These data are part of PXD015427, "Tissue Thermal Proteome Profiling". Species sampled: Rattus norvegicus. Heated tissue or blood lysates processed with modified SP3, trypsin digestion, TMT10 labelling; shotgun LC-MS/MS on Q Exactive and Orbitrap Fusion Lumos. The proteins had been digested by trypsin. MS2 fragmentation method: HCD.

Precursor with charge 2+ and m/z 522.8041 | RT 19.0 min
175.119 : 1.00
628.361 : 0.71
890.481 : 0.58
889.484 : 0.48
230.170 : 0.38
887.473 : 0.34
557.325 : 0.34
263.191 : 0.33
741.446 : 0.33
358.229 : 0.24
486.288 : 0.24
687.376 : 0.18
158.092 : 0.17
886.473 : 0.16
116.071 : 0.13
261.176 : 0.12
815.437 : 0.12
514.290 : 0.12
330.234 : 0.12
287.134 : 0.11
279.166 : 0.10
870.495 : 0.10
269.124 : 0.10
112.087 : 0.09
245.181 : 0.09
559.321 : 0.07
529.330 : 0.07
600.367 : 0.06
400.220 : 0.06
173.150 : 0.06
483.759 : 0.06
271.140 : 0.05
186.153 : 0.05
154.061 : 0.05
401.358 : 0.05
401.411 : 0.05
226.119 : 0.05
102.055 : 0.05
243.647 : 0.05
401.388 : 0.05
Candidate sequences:
* (+229.16)-QQAALER: 99%
Mods: a TMT 6/10/11-plex tag on the N-terminus
Matched intensity: 60%
Protein's organism: Rattus norvegicus
Peak assignments: 175.119 [y1], 559.321 [y5], 687.376 [y6], 358.229 [b1], 486.288 [b2], 557.325 [b3], 628.361 [b4], 741.446 [b5], 870.495 [b6], 158.092 [y1-NH3], 287.134 [y2-NH3], 400.220 [y3-NH3], 330.234 [a1], 529.330 [a3], 600.367 [a4], 514.290 [precursor-NH3++], 271.140 [internal QAA], 102.055 [imm. E], 112.087 [imm. R-NH3], 230.170 [whole tag]